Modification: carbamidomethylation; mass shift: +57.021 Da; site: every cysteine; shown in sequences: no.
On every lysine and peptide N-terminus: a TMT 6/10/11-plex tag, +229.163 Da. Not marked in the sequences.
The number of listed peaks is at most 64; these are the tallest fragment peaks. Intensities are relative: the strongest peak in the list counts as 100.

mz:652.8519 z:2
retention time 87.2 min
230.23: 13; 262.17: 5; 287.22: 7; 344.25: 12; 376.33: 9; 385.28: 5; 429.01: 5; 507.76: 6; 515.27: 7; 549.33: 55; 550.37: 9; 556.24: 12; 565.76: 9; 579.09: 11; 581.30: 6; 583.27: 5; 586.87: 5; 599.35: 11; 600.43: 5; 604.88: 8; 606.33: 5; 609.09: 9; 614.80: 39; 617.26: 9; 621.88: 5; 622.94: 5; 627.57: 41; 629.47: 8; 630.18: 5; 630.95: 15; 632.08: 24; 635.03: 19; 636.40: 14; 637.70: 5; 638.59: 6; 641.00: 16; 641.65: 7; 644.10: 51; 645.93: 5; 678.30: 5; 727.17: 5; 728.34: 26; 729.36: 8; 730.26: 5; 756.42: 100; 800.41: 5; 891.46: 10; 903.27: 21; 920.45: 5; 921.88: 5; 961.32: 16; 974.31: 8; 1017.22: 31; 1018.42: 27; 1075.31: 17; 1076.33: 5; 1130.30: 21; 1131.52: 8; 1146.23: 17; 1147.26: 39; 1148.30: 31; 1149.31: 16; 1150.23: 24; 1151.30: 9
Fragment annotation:
287.22	b1
344.25	b2
385.28	y3-17
549.33	y4
550.37	y4 isotope
644.10	precursor-18^2+
678.30	y5
728.34	a5
756.42	b5
903.27	b6
961.32	y7
1017.22	b7
1130.30	b8
Peptide call: GGPWEFNLR (confidence 99%)
PTMs: only the fixed ones | Elemental formula: C58[13C]4H90N15[15N]O15 | Monoisotopic mass: 1303.6876 Da | Error: +1.3 ppm | Intensity explained: 38% | Bonds covered: 7 of 8 | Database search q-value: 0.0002 | Protein match: Midasin (MDN1, Q9NU22) | Precursor neutral mass: 1303.689 Da | Residues whose order the peaks leave open: P3-W4

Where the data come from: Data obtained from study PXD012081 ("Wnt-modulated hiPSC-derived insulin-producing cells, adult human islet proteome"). The analysed material came from Homo sapiens. Recorded for this sample: run type: fraction series; material: hiPSC-derived pancreatic endocrine cells and adult pancreatic islets (mixed in TMT pool); extract: basic pH reversed-phase peptide fraction. For digestion, trypsin was used. These are CID spectra acquired on Orbitrap Fusion. Fragments were measured at unit resolution, so match them within 0.5 m/z.